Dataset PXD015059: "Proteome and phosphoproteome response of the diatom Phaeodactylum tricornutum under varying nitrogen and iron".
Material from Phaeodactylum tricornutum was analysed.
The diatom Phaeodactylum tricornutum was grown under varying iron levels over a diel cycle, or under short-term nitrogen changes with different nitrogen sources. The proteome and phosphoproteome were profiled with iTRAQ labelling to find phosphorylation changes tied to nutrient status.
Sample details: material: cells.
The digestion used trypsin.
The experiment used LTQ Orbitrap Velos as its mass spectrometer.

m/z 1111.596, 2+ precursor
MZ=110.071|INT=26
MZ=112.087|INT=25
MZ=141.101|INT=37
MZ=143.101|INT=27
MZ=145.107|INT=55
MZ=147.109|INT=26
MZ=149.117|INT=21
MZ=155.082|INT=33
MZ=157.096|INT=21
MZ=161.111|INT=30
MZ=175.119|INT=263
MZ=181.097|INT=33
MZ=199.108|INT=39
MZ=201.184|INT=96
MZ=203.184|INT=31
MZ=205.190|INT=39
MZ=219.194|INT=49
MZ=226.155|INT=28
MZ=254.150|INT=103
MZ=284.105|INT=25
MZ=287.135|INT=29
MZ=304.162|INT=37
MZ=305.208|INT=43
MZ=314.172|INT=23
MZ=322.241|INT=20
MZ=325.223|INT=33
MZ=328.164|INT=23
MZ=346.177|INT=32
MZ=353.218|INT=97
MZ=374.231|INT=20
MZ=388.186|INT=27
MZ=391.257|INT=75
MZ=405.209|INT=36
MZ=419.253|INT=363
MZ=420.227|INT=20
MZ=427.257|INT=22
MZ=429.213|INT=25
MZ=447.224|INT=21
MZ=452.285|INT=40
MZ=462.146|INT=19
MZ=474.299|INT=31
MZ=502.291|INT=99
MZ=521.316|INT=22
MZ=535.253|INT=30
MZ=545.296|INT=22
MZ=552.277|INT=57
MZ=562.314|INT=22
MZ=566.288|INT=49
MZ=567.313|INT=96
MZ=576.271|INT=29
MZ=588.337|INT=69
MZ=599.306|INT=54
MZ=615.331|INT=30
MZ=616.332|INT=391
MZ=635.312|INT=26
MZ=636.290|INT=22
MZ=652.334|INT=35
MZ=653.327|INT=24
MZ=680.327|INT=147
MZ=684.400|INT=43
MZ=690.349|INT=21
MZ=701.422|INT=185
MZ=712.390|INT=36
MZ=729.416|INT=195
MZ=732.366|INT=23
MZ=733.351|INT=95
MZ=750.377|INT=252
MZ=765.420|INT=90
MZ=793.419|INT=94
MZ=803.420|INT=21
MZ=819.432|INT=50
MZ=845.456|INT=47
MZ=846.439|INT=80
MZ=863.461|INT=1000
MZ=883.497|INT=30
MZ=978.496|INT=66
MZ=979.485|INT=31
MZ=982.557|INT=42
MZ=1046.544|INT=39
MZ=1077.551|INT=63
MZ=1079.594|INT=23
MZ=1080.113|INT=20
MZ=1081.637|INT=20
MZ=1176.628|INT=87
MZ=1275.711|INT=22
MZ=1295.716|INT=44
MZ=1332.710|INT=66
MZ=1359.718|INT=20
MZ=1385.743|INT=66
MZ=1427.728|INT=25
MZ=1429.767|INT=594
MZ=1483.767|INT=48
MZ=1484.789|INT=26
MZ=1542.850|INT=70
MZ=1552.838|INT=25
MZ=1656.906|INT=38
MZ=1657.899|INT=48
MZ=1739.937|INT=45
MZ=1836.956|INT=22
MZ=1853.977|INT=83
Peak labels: {"y1": 175.119, "y2": 304.162, "y3": 405.209, "y4": 552.277, "y5": 653.327, "y6": 750.377, "y7": 863.461, "y8": 978.496, "y9": 1077.551, "y10": 1176.628, "y11": 1275.711, "y12": 1332.710, "y13": 1429.767, "y14": 1542.850, "y15": 1656.906, "b1": 419.253, "b2": 566.288, "b3": 680.327, "b4": 793.419, "b7": 1046.544, "b10": 1359.718, "y2-17": 287.135, "y3-17": 388.186, "y4-17": 535.253, "y5-18": 635.312, "y5-17": 636.290, "y6-18": 732.366, "y6-17": 733.351, "y7-18": 845.456, "y7-17": 846.439, "y16-64": 1739.937, "b2-64": 502.291, "b3-64": 616.332, "b4-64": 729.416, "b6-64": 883.497, "b7-64": 982.557, "b10-64": 1295.716, "b12-17": 1552.838, "a1": 391.257, "a3": 652.334, "a4": 765.420, "precursor-64^2+": 1079.594, "PG internal": 155.082, "GV internal": 157.096, "PT-18 internal": 181.097, "PT internal": 199.108, "PGV internal": 254.150, "VVD internal": 314.172, "PTF-18 internal": 328.164, "PTF internal": 346.177, "PGVV internal": 353.218, "VVDL internal": 427.257, "PTFT internal": 447.224, "PGVVV internal": 452.285, "PGVVVD internal": 567.313, "immonium R-17": 112.087, "y15 isotope": 1657.899}
Peptide candidates:
  [iTRAQ8plex]-NM[Oxidation]NLPGVVVDLPTFTER	high, 99%
Monoisotopic mass: 2221.1720 Da
Cleavages seen: 16 of 16
Observed mass: 2221.177 Da